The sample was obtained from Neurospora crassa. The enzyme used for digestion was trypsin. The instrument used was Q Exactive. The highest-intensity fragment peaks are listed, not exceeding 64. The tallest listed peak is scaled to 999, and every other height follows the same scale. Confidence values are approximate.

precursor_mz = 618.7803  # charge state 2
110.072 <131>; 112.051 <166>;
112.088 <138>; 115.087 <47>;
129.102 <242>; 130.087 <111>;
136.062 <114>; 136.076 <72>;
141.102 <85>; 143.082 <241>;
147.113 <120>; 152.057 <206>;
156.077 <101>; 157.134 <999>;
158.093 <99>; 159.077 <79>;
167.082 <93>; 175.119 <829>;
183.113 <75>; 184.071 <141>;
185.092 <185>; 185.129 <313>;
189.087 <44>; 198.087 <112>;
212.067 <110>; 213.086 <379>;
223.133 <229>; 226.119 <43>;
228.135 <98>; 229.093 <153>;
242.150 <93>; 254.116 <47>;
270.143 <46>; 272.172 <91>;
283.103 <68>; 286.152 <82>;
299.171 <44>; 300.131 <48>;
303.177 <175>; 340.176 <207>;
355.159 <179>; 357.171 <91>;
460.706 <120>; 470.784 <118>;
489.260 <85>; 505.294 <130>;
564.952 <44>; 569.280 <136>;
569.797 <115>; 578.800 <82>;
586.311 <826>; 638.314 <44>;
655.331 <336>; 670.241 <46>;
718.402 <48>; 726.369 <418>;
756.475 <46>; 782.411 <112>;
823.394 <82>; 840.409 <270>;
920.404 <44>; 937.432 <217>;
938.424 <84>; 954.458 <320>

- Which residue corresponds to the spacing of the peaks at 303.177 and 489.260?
  The peaks are 186.083 apart, matching tryptophan (W) with residue mass 186.079.

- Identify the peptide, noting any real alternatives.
  ALNNAS(ph)PWQR (confidence 99%)

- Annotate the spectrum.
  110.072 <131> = unassigned; 112.051 <166> = unassigned;
112.088 <138> = immonium R-NH3; 115.087 <47> = unassigned;
129.102 <242> = unassigned; 130.087 <111> = unassigned;
136.062 <114> = unassigned; 136.076 <72> = unassigned;
141.102 <85> = unassigned; 143.082 <241> = unassigned;
147.113 <120> = unassigned; 152.057 <206> = unassigned;
156.077 <101> = unassigned; 157.134 <999> = a2;
158.093 <99> = y1-NH3; 159.077 <79> = unassigned;
167.082 <93> = unassigned; 175.119 <829> = y1;
183.113 <75> = unassigned; 184.071 <141> = unassigned;
185.092 <185> = unassigned; 185.129 <313> = b2;
189.087 <44> = unassigned; 198.087 <112> = unassigned;
212.067 <110> = unassigned; 213.086 <379> = unassigned;
223.133 <229> = unassigned; 226.119 <43> = unassigned;
228.135 <98> = internal-LN; 229.093 <153> = internal-NN;
242.150 <93> = unassigned; 254.116 <47> = unassigned;
270.143 <46> = unassigned; 272.172 <91> = unassigned;
283.103 <68> = unassigned; 286.152 <82> = y2-NH3;
299.171 <44> = b3; 300.131 <48> = internal-NNA;
303.177 <175> = y2; 340.176 <207> = unassigned;
355.159 <179> = unassigned; 357.171 <91> = unassigned;
460.706 <120> = unassigned; 470.784 <118> = unassigned;
489.260 <85> = y3; 505.294 <130> = unassigned;
564.952 <44> = unassigned; 569.280 <136> = y4-NH3;
569.797 <115> = parent-H3PO4²⁺; 578.800 <82> = unassigned;
586.311 <826> = y4; 638.314 <44> = unassigned;
655.331 <336> = y5-H3PO4; 670.241 <46> = unassigned;
718.402 <48> = unassigned; 726.369 <418> = y6-H3PO4;
756.475 <46> = unassigned; 782.411 <112> = unassigned;
823.394 <82> = unassigned; 840.409 <270> = y7-H3PO4;
920.404 <44> = unassigned; 937.432 <217> = unassigned;
938.424 <84> = unassigned; 954.458 <320> = y8-H3PO4

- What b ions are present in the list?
  b2 and b3.

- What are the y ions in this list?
  y1, y2, y3 and y4.

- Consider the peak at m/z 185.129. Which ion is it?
  Ion b2 is the peak at m/z 185.129: the first 2 residues (AL), charge 1+.

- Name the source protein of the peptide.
  DUF907 domain-containing protein (NCU01036, Q1K8C4), residues 751 to 760.